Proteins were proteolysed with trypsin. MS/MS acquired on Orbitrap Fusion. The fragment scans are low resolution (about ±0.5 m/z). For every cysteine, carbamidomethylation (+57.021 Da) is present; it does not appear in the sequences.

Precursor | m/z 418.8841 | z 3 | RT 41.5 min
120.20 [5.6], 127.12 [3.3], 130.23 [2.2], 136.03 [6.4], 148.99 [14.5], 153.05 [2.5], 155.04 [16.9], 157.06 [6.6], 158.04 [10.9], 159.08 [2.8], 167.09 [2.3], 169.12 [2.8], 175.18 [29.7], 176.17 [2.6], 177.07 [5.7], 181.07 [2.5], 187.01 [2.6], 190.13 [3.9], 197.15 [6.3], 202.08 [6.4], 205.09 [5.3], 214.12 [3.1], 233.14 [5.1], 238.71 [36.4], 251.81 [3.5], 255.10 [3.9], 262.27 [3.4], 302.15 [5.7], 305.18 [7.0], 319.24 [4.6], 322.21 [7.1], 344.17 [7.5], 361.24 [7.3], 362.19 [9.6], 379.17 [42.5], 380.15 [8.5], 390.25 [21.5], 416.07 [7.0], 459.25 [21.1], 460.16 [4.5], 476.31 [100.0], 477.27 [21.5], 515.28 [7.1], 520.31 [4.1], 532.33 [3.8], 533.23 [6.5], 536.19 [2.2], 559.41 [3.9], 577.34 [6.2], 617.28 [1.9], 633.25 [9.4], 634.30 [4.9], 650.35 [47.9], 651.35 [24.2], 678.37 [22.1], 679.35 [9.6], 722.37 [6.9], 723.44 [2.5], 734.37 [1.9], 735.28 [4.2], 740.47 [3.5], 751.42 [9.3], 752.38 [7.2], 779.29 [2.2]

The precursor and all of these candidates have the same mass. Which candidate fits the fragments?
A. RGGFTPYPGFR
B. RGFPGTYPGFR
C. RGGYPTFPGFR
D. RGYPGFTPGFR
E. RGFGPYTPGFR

Answer: E

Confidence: very high
Interpreted peaks: imm F = 120.20; imm Y = 136.03; y1-17 = 158.04; y1 = 175.18; b2-17 = 197.15; b2 = 214.12; y4(2+) = 238.71; y2-17 = 305.18; y2 = 322.21; b3-17 = 344.17; y3 = 379.17; y3 iso1 = 380.15; b7(2+) or a4 = 390.25; y4-17 = 459.25; y4-17 iso1 = 460.16; y4 = 476.31; y4 iso1 = 477.27; b5 = 515.28; y5 = 577.34; b6 = 678.37; b6 iso1 = 679.35; y6 = 740.47